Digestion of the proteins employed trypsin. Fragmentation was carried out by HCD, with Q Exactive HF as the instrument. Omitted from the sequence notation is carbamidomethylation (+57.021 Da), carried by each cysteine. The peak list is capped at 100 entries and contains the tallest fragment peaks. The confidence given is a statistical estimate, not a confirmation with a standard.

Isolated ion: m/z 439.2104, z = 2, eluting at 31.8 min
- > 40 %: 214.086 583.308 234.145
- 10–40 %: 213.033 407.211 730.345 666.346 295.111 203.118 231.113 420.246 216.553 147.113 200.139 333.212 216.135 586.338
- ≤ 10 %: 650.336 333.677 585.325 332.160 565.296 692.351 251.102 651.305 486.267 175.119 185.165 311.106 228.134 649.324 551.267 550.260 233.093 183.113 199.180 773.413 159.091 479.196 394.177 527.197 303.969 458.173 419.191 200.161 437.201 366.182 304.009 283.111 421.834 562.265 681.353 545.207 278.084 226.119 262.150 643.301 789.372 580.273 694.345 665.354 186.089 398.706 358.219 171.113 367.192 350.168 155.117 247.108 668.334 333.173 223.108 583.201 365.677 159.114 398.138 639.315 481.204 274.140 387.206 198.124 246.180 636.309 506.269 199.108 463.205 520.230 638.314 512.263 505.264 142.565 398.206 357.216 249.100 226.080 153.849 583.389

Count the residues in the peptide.
A total of 7 residues.

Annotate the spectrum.
y5 = 583.308, y2 = 234.145, parent-CH4SO(2+) = 407.211, y6 = 730.345, y6-CH4SO = 666.346, b2 = 295.111, b2-CH4SO = 231.113, y4 = 420.246, y1 = 147.113, y3 = 333.212, y2-H2O = 216.135, y6-CH4SO(2+) = 333.677, YSV-H2O internal = 332.160, y5-H2O = 565.296, b3-CH4SO = 394.177, b4-H2O = 527.197, b3 = 458.173, YSVS internal = 437.201, b4 = 545.207, b5-CH4SO = 580.273, YSV internal = 350.168, y6(2+) = 365.677, M[Oxidation]YS internal = 398.138, SVS internal = 274.140

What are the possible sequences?
FM[Oxidation]YSVSK (99%)

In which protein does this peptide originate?
Rod cGMP-specific 3',5'-cyclic phosphodiesterase subunit beta isoform X1 (pde6b, A0AC58IAR7), residues 544 to 550.